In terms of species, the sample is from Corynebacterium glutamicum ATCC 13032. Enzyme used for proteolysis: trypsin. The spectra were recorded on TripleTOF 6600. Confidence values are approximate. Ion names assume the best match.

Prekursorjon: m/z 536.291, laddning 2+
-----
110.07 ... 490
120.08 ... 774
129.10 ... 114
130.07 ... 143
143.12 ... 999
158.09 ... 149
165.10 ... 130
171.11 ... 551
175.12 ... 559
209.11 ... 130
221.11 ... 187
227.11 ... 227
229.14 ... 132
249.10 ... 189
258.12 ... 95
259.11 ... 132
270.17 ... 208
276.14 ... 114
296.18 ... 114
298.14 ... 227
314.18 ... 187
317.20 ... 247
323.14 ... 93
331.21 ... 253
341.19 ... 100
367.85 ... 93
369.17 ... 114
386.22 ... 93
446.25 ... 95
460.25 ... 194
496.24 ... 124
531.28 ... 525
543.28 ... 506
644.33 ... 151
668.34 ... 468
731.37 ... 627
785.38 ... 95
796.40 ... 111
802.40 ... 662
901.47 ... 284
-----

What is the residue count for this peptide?
11 residues.

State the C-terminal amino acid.
R, arginine.

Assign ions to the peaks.
y1 +R at 175.12; y3 +AA at 317.20; y5 +PE at 543.28; y6 +T at 644.33; y7 +S at 731.37; y8 +A at 802.40; y9 +V at 901.47; b2 +GI at 171.11; y1-NH3 at 158.09; y8-NH3 at 785.38; a2 at 143.12; int. PEA at 298.14; int. PEAA at 369.17

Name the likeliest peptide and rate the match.
GIVASTPEAAR
Conf.: almost certain